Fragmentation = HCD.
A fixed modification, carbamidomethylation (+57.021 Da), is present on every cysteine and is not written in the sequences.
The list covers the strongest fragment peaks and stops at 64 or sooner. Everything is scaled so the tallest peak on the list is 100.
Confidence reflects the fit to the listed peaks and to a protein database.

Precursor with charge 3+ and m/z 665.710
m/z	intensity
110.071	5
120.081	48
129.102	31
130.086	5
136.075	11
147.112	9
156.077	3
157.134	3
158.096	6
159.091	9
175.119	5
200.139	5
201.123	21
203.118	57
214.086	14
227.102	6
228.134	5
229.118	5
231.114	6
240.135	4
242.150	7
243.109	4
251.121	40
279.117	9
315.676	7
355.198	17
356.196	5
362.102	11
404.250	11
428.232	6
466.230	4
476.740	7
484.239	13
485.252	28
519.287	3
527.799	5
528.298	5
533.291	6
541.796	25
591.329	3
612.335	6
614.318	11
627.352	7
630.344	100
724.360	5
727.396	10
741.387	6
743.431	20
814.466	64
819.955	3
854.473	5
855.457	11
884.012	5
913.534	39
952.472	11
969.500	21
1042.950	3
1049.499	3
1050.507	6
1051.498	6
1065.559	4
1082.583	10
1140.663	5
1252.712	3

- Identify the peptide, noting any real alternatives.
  {"DLKQELQNLVAIPEKEK": "high, 99%"}

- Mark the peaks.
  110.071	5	n/a
120.081	48	n/a
129.102	31	y1-H2O
130.086	5	y1-NH3
136.075	11	n/a
147.112	9	y1
156.077	3	n/a
157.134	3	n/a
158.096	6	n/a
159.091	9	n/a
175.119	5	n/a
200.139	5	internal NL-CO
201.123	21	a2
203.118	57	n/a
214.086	14	n/a
227.102	6	internal PE
228.134	5	internal NL
229.118	5	b2
231.114	6	n/a
240.135	4	n/a
242.150	7	internal LQ
243.109	4	internal QN
251.121	40	n/a
279.117	9	n/a
315.676	7	y5^2
355.198	17	b6-H2O^2
356.196	5	n/a
362.102	11	n/a
404.250	11	y3
428.232	6	b7^2
466.230	4	n/a
476.740	7	b8-NH3^2
484.239	13	internal PEKE
485.252	28	b8^2
519.287	3	n/a
527.799	5	n/a
528.298	5	n/a
533.291	6	y4
541.796	25	b9^2
591.329	3	b10^2
612.335	6	y5-H2O
614.318	11	b5
627.352	7	n/a
630.344	100	y5
724.360	5	n/a
727.396	10	b6
741.387	6	n/a
743.431	20	y6
814.466	64	y7
819.955	3	y14^2
854.473	5	n/a
855.457	11	b7
884.012	5	y15^2
913.534	39	y8
952.472	11	b8-NH3
969.500	21	b8
1042.950	3	n/a
1049.499	3	n/a
1050.507	6	n/a
1051.498	6	n/a
1065.559	4	b9-NH3
1082.583	10	b9
1140.663	5	y10
1252.712	3	n/a

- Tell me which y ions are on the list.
  y1, y3, y4, y5, y6, y7, y8, y10, y14 and y15.

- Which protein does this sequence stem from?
  bMERB domain-containing protein 1 (BMERB1, Q96MC5), residues 89 to 105.

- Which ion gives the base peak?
  The peak at m/z 630.344 comes from y5, that is, the last 5 residues (PEKEK), charge 1+.